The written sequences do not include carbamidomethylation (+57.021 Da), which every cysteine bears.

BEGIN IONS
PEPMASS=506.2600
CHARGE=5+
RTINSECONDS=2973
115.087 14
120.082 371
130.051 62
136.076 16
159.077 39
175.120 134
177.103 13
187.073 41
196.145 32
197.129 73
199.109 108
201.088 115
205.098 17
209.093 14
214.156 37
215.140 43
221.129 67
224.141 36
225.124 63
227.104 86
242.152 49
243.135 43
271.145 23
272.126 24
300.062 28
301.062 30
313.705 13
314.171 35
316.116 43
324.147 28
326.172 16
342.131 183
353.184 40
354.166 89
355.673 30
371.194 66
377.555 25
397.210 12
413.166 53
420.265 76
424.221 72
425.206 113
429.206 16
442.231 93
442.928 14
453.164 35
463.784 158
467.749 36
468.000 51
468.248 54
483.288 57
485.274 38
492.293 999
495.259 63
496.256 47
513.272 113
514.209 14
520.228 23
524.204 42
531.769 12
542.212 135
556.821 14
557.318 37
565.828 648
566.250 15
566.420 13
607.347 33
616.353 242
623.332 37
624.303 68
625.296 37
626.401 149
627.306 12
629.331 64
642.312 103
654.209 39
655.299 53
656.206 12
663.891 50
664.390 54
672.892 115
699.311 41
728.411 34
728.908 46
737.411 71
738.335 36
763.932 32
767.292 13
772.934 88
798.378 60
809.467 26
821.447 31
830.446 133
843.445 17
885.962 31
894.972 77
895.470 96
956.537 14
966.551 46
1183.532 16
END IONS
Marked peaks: 120.082 [imm(F)]; 159.077 [DA-CO internal]; 175.120 [y(1)]; 177.103 [FG-CO internal]; 187.073 [DA internal]; 197.129 [LT-H2O internal]; 199.109 [EP-CO internal]; 201.088 [EA internal]; 205.098 [FG internal]; 209.093 [EP-H2O internal]; 214.156 [a(2)]; 215.140 [LT internal]; 224.141 [b(2)-H2O]; 225.124 [b(2)-NH3]; 227.104 [EP internal]; 242.152 [b(2)]; 243.135 [LE internal]; 272.126 [EAA internal]; 313.705 [y(5) 2+]; 314.171 [LEA internal]; 316.116 [EDA internal]; 342.131 [PED internal]; 353.184 [b(3)-H2O]; 354.166 [b(3)-NH3]; 371.194 [b(3)]; 377.555 [y(10) 3+]; 413.166 [PEDA internal]; 420.265 [y(7) 2+]; 424.221 [b(4)-H2O]; 425.206 [b(4)-NH3]; 442.231 [b(4)]; 463.784 [y(8) 2+]; 483.288 [y(9)-H2O 2+]; 485.274 [a(5)]; 492.293 [y(9) 2+]; 495.259 [b(5)-H2O]; 513.272 [b(5)]; 542.212 [PEDAE internal]; 556.821 [y(10)-H2O 2+]; 557.318 [y(10)-NH3 2+]; 565.828 [y(10) 2+]; 607.347 [y(11)-H2O 2+]; 616.353 [y(11) 2+]; 624.303 [b(6)-H2O]; 626.401 [y(5)]; 629.331 [y(17) 3+]; 642.312 [b(6)]; 655.299 [PEDAEL internal]; 663.891 [y(12)-H2O 2+]; 664.390 [y(12)-NH3 2+]; 672.892 [y(12) 2+]; 728.411 [y(13)-H2O 2+]; 728.908 [y(13)-NH3 2+]; 737.411 [y(13) 2+]; 763.932 [y(14)-H2O 2+]; 772.934 [y(14) 2+]; 821.447 [y(15)-H2O 2+]; 830.446 [y(15) 2+]; 885.962 [y(16)-H2O 2+]; 894.972 [y(16) 2+]; 895.470 [y(16) 2+ 13C]; 966.551 [y(9)-NH3]; 1183.532 [b(11)]
Leading candidate: QLEAAEPEDAELTFGSGRPQLLR
Estimated confidence: 90%
PTMs: none
Calculated monoisotopic mass: 2526.2714 Da
Error: -3.1 ppm
Matched intensity: 85%
Backbone bonds with an ion: 17 of 22
Source protein: KN motif and ankyrin repeat domain-containing protein 4 (KANK4, Q5T7N3)
Protein positions: 139-161
Species: Homo sapiens
Observed mass: 2526.264 Da

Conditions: This one is from Homo sapiens. Digestion of the proteins employed trypsin. The method of fragmentation was HCD.